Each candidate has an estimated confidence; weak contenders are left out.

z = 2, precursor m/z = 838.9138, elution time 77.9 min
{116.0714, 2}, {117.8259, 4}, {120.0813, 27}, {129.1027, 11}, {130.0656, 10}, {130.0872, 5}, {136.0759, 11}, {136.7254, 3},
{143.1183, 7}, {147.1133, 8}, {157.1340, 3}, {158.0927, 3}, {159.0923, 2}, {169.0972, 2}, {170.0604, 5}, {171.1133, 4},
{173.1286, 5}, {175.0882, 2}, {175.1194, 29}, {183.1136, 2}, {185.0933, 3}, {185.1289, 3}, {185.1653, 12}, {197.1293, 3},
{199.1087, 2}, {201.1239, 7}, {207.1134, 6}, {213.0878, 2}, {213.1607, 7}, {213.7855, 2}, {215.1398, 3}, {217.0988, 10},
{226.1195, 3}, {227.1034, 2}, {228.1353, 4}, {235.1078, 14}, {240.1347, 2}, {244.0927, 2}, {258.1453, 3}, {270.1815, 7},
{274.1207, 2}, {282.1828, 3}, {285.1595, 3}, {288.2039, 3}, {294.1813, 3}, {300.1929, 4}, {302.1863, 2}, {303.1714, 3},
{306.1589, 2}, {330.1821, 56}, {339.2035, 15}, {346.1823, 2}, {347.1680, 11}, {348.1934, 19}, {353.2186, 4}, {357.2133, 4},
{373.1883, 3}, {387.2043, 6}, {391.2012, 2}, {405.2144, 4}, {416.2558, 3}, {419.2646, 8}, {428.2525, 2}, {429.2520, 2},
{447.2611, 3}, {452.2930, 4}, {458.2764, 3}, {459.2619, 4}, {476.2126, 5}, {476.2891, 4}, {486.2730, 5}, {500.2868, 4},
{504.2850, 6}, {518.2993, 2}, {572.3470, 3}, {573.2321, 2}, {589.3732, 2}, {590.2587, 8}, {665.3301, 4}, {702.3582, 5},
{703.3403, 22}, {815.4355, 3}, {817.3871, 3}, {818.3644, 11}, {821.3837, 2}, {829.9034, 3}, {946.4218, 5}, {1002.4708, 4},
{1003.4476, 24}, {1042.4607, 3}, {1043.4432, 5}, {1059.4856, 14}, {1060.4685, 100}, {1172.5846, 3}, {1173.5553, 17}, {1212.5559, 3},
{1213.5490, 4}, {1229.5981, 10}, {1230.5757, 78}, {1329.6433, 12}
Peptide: FSLVGIGGQDLNEGN[Deamidated]R, 0.98
Mods: deamidation on N15
Molecular formula: C71H113N21O26
Calculated monoisotopic mass: 1675.8166 Da
Error: -2.1 ppm
Share of listed intensity explained: 72%
Bonds covered: 13 of 15
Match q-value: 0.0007
Protein: Plastin-2 (LCP1, P13796)
Protein positions: 473-488
Order not fixed by the main ion series: F1-S2, G14-N15
Peaks accounted for:
  175.12 y1+
  347.17 y3+
  476.21 y4+
  590.26 y5+
  703.34 y6+
  818.36 y7+
  946.42 y8+
  1003.45 y9+
  1060.47 y10+
  1173.56 y11+
  1230.58 y12+
  1329.64 y13+
  665.33 y13++
  235.11 b2+
  348.19 b3+
  447.26 b4+
  504.29 b5+
  158.09 y1-NH3+
  573.23 y5-NH3+
  1042.46 y10-H2O+
  1043.44 y10-NH3+
  1212.56 y12-H2O+
  1213.55 y12-NH3+
  217.10 b2-H2O+
  330.18 b3-H2O+
  429.25 b4-H2O+
  486.27 b5-H2O+
  207.11 a2+
  419.26 a4+
  476.29 a5+
  143.12 int(GI-CO)
  171.11 int(GI)
  173.13 int(SL-CO)
  183.11 int(SL-H2O)
  185.17 int(LV-CO)
  201.12 int(SL)
  213.16 int(LV)
  228.14 int(LN)
  244.09 int(QD)
  270.18 int(LVG)
  282.18 int(SLV-H2O)
  285.16 int(GIGG)
  300.19 int(SLV)
  357.21 int(SLVG)
  120.08 imm. F

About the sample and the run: Origin (species): Homo sapiens. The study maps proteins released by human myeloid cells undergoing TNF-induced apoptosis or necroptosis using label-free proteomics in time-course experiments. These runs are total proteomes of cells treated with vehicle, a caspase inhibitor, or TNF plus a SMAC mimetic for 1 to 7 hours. The sample: time: 7 h; method: label-free. Protein cleavage by trypsin. Precursor fragmentation: HCD.